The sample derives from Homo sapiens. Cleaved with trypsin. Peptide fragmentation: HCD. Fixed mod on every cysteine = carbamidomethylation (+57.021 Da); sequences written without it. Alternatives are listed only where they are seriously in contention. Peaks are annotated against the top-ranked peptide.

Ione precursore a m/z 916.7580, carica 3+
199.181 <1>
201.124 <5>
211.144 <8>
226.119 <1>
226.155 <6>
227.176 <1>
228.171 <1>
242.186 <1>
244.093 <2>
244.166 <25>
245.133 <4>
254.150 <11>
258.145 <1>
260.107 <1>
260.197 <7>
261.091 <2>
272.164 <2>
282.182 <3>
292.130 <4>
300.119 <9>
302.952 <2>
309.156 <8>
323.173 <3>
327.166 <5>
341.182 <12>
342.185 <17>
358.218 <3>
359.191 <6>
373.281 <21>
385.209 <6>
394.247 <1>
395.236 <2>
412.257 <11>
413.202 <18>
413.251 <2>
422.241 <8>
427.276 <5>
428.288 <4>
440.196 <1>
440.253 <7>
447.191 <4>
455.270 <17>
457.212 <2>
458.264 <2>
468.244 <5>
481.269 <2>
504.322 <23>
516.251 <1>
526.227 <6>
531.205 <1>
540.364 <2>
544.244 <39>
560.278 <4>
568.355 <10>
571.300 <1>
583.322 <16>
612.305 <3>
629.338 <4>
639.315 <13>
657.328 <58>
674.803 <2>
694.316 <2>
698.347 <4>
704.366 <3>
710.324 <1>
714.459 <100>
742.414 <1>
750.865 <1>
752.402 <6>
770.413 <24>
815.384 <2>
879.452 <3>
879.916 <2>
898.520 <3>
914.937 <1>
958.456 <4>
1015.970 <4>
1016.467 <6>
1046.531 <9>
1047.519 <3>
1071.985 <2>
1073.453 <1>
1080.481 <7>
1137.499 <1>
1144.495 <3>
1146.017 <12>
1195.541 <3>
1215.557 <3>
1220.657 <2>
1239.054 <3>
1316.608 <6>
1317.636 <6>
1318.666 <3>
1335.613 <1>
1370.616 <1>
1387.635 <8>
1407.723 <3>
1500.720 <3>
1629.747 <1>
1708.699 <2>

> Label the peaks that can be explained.
y2 244.166
y4 412.257
y6 583.322
y7 698.347
y11 1215.557
y12 1316.608
y13 1387.635
y13²⁺ 694.316
y14 1500.720
y14²⁺ 750.865
y15 1629.747
y15²⁺ 815.384
y17²⁺ 914.937
y18²⁺ 958.456
y19²⁺ 1015.970
y20²⁺ 1080.481
y21²⁺ 1146.017
y22²⁺ 1195.541
y23²⁺ 1239.054
b3 272.164
b4 359.191
b5 458.264
y2-H2O 226.155
y4-H2O 394.247
y4-NH3 395.236
y13-NH3 1370.616
y20-NH3²⁺ 1071.985
y21-NH3²⁺ 1137.499
b3-H2O 254.150
b4-H2O 341.182
b5-H2O 440.253
b6-H2O 571.300
internal-SVME 447.191
y19²⁺ M+1 1016.467

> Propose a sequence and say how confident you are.
- GTLSVMEDSAQEIATCNSRN[+0.9840]GNPAPK: 0.98

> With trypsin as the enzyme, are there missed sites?
Count: 1. Location: after R19.

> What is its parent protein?
Basal cell adhesion molecule (BCAM, P50895), residues 157 to 182.

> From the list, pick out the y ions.
y2, y4, y6, y7, y11, y12, y13, y14, y15, y17, y18, y19, y20, y21, y22 and y23.

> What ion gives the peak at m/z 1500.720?
The peak at m/z 1500.720 belongs to y14, i.e. the last 14 residues (IATCNSRNGNPAPK), charge 1+.